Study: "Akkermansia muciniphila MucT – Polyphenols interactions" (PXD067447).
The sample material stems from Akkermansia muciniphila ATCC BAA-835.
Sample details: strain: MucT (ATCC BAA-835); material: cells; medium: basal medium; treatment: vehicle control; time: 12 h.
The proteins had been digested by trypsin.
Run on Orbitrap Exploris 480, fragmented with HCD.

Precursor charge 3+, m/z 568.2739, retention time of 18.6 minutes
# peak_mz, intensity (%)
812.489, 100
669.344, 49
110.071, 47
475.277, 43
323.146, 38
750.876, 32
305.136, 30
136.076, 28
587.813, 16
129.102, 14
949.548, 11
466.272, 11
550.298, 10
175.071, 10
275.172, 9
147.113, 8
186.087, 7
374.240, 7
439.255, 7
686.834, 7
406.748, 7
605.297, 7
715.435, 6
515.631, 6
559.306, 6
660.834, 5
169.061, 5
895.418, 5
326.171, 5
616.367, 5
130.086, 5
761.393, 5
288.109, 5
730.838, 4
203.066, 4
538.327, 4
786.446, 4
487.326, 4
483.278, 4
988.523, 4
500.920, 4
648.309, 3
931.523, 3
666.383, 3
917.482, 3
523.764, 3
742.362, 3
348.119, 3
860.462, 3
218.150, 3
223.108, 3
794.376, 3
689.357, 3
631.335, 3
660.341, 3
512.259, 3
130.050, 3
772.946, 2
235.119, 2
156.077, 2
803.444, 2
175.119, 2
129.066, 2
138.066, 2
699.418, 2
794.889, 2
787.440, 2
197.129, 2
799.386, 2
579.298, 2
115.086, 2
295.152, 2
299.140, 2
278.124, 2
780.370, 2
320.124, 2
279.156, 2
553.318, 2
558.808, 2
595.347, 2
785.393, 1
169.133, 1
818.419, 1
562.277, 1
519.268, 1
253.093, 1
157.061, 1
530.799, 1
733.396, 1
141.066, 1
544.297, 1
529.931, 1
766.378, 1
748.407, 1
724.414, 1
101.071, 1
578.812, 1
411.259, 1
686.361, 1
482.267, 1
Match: DSYYSRLEQEREK
Certainty: 0.99
Other possibilities: none
Formula: C72H111N21O27
Mass error: +2.4 ppm
Share of listed intensity explained: 28%
Backbone bonds with an ion: 7 of 12
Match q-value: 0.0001
Protein match: ABC transporter related (Amuc_0963, B2UQR0)
Location: 257-269
Protein's organism: Akkermansia muciniphila
Neutral mass: 1701.800 Da
Order not fixed by the main ion series: R6-E8, Q9-E12
Ion assignments: 147.113 [y1 +K], 689.357 [y5], 544.297 [y8(2+) +RLE], 587.813 [y9(2+) +S], 669.344 [y10(2+) +Y], 750.876 [y11(2+) +Y], 500.920 [y11(3+)], 529.931 [y12(3+) +S], 203.066 [b2 +DS], 129.102 [y1-18], 130.086 [y1-17], 578.812 [y9-18(2+)], 579.298 [y9-17(2+)], 660.341 [y10-18(2+)], 660.834 [y10-17(2+)], 742.362 [y11-17(2+)], 785.393 [y12-18(2+)], 348.119 [b3-18], 175.071 [a2], 101.071 [immonium Q], 136.076 [immonium Y]